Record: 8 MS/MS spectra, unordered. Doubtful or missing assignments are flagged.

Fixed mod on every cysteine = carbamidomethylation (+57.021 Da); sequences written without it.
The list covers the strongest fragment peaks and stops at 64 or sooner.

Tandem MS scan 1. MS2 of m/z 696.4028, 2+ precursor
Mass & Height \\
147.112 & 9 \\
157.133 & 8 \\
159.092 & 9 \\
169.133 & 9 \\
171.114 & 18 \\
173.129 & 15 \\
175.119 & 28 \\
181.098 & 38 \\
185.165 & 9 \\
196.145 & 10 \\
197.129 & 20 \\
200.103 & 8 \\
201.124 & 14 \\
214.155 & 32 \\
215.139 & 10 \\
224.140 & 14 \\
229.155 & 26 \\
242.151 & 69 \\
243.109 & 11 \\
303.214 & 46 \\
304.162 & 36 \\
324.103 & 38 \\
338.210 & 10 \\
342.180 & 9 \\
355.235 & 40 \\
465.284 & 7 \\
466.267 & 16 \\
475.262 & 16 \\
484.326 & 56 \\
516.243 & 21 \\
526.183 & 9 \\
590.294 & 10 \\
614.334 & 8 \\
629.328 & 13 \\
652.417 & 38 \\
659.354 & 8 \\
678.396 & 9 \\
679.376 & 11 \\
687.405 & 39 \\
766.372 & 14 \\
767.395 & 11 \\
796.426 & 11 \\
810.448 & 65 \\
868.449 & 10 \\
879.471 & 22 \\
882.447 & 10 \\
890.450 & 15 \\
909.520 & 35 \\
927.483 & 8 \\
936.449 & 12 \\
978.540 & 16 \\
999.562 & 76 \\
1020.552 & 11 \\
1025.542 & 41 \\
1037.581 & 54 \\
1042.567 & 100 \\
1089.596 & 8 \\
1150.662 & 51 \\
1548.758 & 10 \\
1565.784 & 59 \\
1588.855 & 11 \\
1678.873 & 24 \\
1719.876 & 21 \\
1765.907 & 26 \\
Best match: AVLQVLHIPDER isolated at M+2
Confidence: 85%
Modified residues: none; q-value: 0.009; Precursor neutral mass: 1390.791 Da (M+2 peak)
Explained peaks: 171.114 is b2; 175.119 is y1; 304.162 is y2; 516.243 is y4; 629.328 is y5; 879.471 is y7; 978.540 is y8

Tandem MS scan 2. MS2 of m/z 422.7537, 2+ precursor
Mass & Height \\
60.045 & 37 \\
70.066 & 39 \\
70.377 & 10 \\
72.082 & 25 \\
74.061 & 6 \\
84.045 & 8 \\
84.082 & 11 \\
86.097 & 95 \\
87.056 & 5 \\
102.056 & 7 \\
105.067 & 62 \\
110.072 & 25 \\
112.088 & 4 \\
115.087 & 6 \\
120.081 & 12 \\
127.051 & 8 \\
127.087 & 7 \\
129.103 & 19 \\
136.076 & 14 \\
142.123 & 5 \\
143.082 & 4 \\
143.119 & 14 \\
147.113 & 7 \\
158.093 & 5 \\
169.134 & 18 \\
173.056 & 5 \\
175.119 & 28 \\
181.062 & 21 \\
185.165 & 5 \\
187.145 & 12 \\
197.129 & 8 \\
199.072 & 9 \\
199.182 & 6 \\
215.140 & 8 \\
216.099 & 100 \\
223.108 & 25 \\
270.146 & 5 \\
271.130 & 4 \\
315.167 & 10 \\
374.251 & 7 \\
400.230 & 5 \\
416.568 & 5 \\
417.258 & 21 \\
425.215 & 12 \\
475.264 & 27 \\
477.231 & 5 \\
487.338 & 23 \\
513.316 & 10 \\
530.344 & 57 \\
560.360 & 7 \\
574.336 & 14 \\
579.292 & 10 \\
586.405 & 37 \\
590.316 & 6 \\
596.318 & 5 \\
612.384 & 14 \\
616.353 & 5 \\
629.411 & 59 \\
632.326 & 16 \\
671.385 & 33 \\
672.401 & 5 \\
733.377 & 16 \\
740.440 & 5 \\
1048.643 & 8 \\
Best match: (carb)-TAVINKR
Confidence: 75%
Precursor neutral mass: 843.493 Da
Explained peaks: 72.082 is immonium V; 74.061 is immonium T; 84.082 is immonium K-NH3; 86.097 is immonium L/I; 87.056 is immonium N; 112.088 is immonium R-NH3; 158.093 is y1-NH3; 175.119 is y1; 216.099 is b2; 315.167 is b3; 400.230 is y3-NH3; 417.258 is y3; 513.316 is y4-NH3; 530.344 is y4; 612.384 is y5-NH3; 629.411 is y5

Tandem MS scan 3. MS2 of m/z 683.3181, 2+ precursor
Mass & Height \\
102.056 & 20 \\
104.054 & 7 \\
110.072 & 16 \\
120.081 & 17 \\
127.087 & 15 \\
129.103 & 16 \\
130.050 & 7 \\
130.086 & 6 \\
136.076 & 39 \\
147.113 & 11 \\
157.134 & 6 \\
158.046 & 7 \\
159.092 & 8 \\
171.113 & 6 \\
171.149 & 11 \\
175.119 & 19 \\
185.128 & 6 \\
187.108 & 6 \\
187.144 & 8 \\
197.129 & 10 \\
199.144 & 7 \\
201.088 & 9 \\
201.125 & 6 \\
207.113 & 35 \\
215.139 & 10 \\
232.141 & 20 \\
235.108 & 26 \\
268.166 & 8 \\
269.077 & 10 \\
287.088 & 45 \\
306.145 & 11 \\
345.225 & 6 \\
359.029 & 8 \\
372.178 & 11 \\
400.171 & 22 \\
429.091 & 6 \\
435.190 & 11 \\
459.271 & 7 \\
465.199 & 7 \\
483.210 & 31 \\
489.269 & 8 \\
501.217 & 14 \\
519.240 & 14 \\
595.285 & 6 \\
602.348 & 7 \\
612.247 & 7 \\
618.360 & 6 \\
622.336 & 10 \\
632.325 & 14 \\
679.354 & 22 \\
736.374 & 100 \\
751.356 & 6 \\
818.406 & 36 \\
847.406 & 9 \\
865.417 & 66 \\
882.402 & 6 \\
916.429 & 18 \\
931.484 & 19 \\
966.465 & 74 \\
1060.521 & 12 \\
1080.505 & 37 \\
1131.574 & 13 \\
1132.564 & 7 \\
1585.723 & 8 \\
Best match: (fo)-EELTEGGYNIGR
Confidence: 90%
Modified residues: formylation on the N-terminus; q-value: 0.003; Precursor neutral mass: 1364.622 Da
Explained peaks: 102.056 is immonium E; 130.050 is a1; 136.076 is immonium Y; 158.046 is b1; 171.113 is internal IG; 175.119 is y1; 187.144 is internal LT-CO; 197.129 is internal LT-H2O; 215.139 is internal LT; 232.141 is y2; 269.077 is b2-H2O; 287.088 is b2; 345.225 is y3; 372.178 is a3; 400.171 is b3; 459.271 is y4; 483.210 is b4-H2O; 501.217 is b4; 612.247 is b5-H2O; 622.336 is y5; 679.354 is y6; 736.374 is y7; 847.406 is y8-H2O; 865.417 is y8; 966.465 is y9

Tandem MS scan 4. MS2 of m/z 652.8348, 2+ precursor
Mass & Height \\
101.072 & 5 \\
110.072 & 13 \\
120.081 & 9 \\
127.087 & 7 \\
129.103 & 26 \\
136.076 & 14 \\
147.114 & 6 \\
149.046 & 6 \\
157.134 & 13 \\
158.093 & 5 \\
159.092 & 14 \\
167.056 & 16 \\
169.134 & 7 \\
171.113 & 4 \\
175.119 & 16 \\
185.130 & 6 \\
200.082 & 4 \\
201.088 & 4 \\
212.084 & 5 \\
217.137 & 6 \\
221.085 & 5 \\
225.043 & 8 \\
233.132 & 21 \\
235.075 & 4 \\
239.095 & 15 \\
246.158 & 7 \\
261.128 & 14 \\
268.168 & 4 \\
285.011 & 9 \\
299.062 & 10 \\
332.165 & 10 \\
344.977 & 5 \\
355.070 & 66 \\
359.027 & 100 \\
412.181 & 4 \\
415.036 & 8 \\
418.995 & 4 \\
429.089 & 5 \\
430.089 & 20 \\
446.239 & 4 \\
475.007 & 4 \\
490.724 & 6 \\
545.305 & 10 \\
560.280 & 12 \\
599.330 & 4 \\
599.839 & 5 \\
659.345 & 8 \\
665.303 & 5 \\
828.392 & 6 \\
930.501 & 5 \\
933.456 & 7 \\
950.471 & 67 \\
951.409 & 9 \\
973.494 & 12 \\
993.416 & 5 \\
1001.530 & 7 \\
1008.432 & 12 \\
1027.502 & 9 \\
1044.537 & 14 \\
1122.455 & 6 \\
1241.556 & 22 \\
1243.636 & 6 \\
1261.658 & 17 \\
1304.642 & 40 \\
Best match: M(ox)LAEQK(carb)VEAAR
Confidence: 60%
Precursor neutral mass: 1303.655 Da
Explained peaks: 101.072 is immonium Q; 158.093 is y1-NH3; 175.119 is y1; 233.132 is a2; 246.158 is y2; 261.128 is b2; 268.168 is b3-CH4SO; 332.165 is b3; 446.239 is y4; 545.305 is y5; 973.494 is y8; 1044.537 is y9

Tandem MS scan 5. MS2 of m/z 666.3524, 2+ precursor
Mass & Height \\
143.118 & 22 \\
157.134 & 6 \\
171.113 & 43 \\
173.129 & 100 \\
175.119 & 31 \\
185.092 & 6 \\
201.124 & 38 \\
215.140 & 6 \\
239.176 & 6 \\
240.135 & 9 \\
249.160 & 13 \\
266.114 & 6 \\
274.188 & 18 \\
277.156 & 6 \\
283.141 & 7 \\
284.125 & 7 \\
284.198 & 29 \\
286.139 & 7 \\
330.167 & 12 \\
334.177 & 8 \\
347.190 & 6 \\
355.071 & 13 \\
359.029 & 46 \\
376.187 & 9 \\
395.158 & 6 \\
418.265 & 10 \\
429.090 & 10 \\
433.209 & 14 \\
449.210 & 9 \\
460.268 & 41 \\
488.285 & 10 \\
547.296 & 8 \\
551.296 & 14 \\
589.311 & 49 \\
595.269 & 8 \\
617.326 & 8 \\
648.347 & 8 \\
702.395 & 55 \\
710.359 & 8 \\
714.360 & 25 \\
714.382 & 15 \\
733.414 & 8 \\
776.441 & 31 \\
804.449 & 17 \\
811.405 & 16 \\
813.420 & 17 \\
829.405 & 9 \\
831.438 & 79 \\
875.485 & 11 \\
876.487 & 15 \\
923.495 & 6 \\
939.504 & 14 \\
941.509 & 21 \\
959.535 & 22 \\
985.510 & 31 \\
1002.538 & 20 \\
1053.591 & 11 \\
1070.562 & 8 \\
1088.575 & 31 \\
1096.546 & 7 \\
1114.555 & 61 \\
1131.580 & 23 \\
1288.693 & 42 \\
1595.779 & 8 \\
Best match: SIEK(carb)ELEWVR
Confidence: 90%
Modified residues: carbamylation on K4; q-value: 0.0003; Precursor neutral mass: 1330.690 Da
Explained peaks: 173.129 is a2; 175.119 is y1; 201.124 is b2; 274.188 is y2; 330.167 is b3; 460.268 is y3; 589.311 is y4; 702.395 is y5; 813.420 is y6-H2O; 831.438 is y6; 985.510 is y7-NH3; 1002.538 is y7; 1114.555 is y8-NH3; 1131.580 is y8

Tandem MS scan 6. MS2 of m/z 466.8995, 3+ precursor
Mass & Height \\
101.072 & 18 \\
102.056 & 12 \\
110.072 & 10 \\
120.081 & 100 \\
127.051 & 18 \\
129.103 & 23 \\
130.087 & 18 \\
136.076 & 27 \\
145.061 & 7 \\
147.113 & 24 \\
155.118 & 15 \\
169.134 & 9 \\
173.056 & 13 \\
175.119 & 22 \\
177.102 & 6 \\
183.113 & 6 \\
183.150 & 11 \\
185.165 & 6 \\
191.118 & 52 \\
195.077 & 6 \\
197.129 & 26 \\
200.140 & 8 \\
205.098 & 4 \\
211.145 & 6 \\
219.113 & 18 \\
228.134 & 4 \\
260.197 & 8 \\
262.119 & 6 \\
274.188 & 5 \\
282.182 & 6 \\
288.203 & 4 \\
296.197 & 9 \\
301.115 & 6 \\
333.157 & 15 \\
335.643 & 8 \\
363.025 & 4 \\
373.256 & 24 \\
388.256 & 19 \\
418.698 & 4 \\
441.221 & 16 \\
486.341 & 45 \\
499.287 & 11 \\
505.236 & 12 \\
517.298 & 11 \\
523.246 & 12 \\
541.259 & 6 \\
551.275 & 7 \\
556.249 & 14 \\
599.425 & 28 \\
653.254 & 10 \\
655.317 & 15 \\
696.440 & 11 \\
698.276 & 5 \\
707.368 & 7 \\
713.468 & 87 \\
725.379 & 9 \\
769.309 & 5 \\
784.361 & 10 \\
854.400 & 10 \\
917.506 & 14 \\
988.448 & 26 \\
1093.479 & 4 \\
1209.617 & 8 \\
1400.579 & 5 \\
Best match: GDQYPIALEGALK and an aluminium ion in place of three protons (+23.958 Da), position not fixed by the fragments
Confidence: 90%
Precursor neutral mass: 1397.677 Da
Explained peaks: 101.072 is immonium Q; 129.103 is y1-H2O; 130.087 is y1-NH3; 136.076 is immonium Y; 145.061 is a2; 147.113 is y1; 173.056 is b2; 260.197 is y2; 301.115 is b3; 388.256 is y4; 523.246 is y5-H2O; 541.259 is y5; 707.368 is y7-H2O; 725.379 is y7; 917.506 is y9-H2O; 1209.617 is y11-NH3

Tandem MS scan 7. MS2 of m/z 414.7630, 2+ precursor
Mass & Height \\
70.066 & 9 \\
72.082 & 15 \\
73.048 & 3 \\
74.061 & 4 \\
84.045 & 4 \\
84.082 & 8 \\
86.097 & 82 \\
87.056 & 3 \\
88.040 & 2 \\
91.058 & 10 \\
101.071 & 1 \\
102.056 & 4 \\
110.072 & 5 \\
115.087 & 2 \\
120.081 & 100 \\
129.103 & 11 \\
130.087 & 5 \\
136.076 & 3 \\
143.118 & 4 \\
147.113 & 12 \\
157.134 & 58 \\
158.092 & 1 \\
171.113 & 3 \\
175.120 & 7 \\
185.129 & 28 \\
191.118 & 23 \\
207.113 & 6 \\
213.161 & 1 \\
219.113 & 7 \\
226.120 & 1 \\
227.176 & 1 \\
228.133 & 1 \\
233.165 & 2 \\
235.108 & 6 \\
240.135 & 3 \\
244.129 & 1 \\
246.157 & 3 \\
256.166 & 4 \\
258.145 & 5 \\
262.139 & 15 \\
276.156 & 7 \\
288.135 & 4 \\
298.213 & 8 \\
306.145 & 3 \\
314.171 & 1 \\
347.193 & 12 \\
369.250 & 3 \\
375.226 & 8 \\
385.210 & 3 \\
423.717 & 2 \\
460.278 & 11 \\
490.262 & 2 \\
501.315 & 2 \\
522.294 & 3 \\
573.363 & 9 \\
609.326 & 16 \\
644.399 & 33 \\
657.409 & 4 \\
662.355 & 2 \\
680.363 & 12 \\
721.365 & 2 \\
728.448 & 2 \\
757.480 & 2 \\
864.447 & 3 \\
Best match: ALALLAEK
Confidence: 99%
Modified residues: none; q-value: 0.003; Precursor neutral mass: 827.511 Da
Explained peaks: 84.045 is immonium E-H2O; 84.082 is immonium K-NH3; 86.097 is immonium L/I; 102.056 is immonium E; 129.103 is y1-H2O; 130.087 is y1-NH3; 147.113 is y1; 157.134 is a2; 185.129 is b2; 227.176 is internal LL; 256.166 is b3; 258.145 is y2-H2O; 276.156 is y2; 298.213 is internal LAL; 314.171 is internal LAE; 347.193 is y3; 369.250 is b4; 460.278 is y4; 573.363 is y5; 644.399 is y6; 757.480 is y7

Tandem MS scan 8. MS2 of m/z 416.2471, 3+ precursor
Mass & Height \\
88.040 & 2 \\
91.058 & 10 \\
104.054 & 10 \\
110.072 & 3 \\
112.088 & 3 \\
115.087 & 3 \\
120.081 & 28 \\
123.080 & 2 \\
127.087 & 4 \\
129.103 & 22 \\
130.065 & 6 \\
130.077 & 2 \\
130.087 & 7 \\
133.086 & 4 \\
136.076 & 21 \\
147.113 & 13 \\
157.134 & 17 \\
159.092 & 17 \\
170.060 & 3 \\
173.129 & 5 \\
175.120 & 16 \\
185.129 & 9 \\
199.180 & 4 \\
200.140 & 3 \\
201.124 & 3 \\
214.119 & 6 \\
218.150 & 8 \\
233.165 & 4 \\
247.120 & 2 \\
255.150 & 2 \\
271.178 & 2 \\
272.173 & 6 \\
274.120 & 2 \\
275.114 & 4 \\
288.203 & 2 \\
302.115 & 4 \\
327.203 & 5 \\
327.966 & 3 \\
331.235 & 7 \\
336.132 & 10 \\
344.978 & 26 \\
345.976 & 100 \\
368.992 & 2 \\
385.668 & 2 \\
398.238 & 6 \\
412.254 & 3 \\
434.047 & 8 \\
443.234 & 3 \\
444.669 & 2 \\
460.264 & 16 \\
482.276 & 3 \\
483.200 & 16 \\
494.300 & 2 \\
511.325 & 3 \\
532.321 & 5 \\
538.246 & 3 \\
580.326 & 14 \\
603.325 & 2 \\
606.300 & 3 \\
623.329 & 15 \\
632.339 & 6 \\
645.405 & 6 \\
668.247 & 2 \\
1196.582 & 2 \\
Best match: AIVNLLYGGK(carb)R
Confidence: 90%
Modified residues: carbamylation on K10; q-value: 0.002; Precursor neutral mass: 1245.719 Da
Explained peaks: 112.088 is immonium R-NH3; 136.076 is immonium Y; 157.134 is a2; 175.120 is y1; 185.129 is b2; 327.203 is internal IVN; 398.238 is b4; 443.234 is y4-NH3; 460.264 is y4; 482.276 is y8^2; 494.300 is b5-NH3; 511.325 is b5; 606.300 is y5-NH3; 623.329 is y5

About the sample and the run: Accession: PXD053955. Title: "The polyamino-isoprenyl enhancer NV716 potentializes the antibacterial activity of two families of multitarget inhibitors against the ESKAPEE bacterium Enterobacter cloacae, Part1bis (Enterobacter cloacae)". Sampled organism(s): Enterobacter cloacae. Cells treated overnight with probe plus NV716 were bead-lysed, clicked to desthiobiotin-PEG3-azide and enriched on streptavidin. Proteins ran briefly into a NuPAGE gel and were trypsin digested. LC-MS/MS ran on a Q Exactive Plus with HCD, label-free quantification. Cleaved with trypsin. The data come from Q Exactive Plus. These are deconvoluted peaks, so an ion of higher charge, the precursor included, can appear at its 1+ m/z.